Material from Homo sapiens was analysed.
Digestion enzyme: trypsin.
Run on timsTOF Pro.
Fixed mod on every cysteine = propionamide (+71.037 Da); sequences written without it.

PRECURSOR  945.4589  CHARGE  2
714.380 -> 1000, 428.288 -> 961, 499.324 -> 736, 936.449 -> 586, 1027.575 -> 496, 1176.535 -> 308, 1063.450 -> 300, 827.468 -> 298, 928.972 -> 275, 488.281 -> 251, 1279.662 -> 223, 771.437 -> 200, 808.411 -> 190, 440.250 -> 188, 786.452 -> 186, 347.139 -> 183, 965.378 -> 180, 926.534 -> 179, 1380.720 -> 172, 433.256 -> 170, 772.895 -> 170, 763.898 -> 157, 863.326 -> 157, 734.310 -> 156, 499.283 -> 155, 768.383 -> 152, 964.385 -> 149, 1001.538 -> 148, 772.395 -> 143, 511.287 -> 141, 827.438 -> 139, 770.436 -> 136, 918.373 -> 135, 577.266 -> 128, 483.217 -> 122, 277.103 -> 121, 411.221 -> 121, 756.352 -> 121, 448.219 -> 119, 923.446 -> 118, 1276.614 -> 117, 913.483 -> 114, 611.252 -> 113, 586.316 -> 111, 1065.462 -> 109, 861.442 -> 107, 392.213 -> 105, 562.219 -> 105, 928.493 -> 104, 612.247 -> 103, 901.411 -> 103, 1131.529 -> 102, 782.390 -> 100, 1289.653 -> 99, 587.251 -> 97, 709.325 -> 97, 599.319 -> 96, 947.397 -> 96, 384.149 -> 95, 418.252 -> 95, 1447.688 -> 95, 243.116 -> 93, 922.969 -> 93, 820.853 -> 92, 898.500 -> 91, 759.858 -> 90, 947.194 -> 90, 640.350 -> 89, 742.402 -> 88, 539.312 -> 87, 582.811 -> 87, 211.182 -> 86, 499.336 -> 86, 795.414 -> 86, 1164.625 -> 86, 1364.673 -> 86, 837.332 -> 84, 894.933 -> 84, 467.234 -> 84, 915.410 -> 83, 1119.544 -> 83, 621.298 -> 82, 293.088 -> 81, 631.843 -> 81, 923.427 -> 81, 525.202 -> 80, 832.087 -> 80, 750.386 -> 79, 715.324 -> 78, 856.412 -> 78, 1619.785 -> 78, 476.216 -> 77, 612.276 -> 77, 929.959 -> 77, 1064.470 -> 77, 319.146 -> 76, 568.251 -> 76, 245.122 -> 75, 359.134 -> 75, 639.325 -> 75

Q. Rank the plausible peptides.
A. TCAYTN[+0.9840]HTVLPEALER, 99%

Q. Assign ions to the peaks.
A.
m/z 488.281: y4
m/z 714.380: y6
m/z 827.468: y7
m/z 926.534: y8
m/z 1027.575: y9
m/z 1164.625: y10
m/z 582.811: y10²⁺
m/z 1279.662: y11
m/z 1380.720: y12
m/z 772.395: y13²⁺
m/z 894.933: y15²⁺
m/z 347.139: b3
m/z 611.252: b5
m/z 863.326: b7
m/z 964.385: b8
m/z 1063.450: b9
m/z 1176.535: b10
m/z 599.319: y5-H2O
m/z 319.146: a3
m/z 936.449: parent-H2O²⁺
m/z 411.221: internal LPEA
m/z 772.895: y13²⁺ iso1

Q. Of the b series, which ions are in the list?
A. b3, b5, b7, b8, b9 and b10.

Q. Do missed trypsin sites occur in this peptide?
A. None were missed.

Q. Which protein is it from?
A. Glycogen phosphorylase, brain form (PYGB, P11216), residues 372 to 387 (not unique: other genes encoding it, 2).

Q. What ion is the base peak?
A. The ion observed at m/z 714.380 is y6. It represents the last 6 residues (PEALER), charge 1+.